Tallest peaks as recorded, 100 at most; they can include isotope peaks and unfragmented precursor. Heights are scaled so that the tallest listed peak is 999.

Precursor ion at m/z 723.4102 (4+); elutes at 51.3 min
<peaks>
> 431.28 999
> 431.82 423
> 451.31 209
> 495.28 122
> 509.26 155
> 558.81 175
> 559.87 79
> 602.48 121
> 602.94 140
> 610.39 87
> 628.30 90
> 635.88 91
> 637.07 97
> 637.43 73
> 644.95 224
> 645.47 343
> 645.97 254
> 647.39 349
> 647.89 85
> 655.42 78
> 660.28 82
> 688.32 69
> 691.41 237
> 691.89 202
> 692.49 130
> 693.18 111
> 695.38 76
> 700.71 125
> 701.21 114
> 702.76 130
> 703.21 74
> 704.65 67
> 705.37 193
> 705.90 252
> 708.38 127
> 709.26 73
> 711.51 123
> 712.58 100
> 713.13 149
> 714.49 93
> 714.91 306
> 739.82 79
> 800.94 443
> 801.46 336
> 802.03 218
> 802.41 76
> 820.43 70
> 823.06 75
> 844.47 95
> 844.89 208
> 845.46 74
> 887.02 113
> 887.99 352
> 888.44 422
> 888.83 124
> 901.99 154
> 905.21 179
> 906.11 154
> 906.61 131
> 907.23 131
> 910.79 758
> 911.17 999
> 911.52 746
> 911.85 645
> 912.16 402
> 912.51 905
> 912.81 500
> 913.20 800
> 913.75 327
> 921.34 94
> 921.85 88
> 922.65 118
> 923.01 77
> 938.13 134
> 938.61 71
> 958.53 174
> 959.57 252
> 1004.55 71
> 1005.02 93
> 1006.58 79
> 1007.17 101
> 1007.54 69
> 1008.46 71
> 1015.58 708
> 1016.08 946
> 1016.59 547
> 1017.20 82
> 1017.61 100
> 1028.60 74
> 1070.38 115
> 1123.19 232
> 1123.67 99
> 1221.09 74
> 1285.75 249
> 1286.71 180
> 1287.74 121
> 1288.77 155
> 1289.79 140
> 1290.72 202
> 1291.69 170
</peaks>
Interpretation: (tmtpro)-RPTSN(deam)GVVSSPNSTSRPTLPVK(tmtpro)
Probability correct: 65%
Alternatives: (tmtpro)-R(cit)PTSNGVVSSPNSTSRPTLPVK(tmtpro), 25%; none of these, 10%
The peaks do not settle the modification site.
Source protein: SUZ RNA-binding domain-containing (SZRD1, Q7Z422)
Position in protein: 65-86
Taxon: Homo sapiens
Annotation for the first candidate:
451.31  y1
647.39  y3
958.53  y6
695.38  y10^2+
800.94  y12^2+
888.44  y14^2+
509.26  b7^2+
558.81  b8^2+
602.48  b9^2+
1290.72  b10
645.97  b10^2+
1285.75  y9-NH3
431.28  b5^2+ or y5^2+
1015.58  y17^2+ or b17^2+
1286.71  y9-NH3 13C
1291.69  b10 13C

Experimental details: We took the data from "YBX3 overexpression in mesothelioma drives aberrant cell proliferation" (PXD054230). The sample originates from Homo sapiens. Experimental condition: material: cultured cells; mixed conditions: mesothelioma patient-derived cell lines 7T, 8T, 13T and healthy primary control cells. enzyme=trypsin. Fragmentation: CID; instrument: Orbitrap Fusion Lumos. Expect fragment mass errors of up to 0.5 m/z.